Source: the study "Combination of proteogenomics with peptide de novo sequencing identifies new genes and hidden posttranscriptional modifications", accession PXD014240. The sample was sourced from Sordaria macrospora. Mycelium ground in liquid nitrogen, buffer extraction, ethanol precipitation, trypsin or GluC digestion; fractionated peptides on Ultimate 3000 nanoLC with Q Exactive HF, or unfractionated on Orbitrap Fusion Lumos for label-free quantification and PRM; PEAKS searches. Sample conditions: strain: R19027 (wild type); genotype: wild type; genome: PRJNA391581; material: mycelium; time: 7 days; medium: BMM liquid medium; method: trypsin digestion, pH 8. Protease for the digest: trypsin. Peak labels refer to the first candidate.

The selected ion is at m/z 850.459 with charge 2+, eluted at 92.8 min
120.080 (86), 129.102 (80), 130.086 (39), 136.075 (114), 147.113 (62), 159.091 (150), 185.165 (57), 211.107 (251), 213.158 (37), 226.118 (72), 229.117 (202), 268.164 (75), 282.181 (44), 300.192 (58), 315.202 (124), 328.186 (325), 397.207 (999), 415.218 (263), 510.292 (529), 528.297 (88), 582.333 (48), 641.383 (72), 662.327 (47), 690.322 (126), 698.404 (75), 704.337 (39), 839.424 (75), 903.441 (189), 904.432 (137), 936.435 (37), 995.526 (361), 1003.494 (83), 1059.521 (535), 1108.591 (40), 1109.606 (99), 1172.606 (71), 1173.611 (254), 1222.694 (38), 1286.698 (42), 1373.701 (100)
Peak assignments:
* 397.207 = b(4)-H2O
* 1059.521 = y(10)
* 510.292 = b(5)-H2O
* 995.526 = y(10)-CH4SO
* 328.186 = b(3)
* 415.218 = b(4)
* 211.107 = b(2)-H2O
* 229.117 = b(2)
* 903.441 = y(8)
* 690.322 = y(6)
* 315.202 = y(3)
* 528.297 = b(5)
* 129.102 = y(1)-H2O
* 698.404 = b(7)
* 641.383 = b(6)
* 1172.606 = y(11)
* 147.113 = y(1)
* 300.192 = a(3)
* 130.086 = y(1)-NH3
Best match: [Acetyl]-SVVSLLGVNVM[Oxidation]NNPAK
Certainty: confident
Other possibilities: none
Bonds covered: 10 of 15
Measured neutral mass: 1698.903 Da
Residues whose order the peaks leave open: S1-V2, N9-V10, M11-N13, P14-A15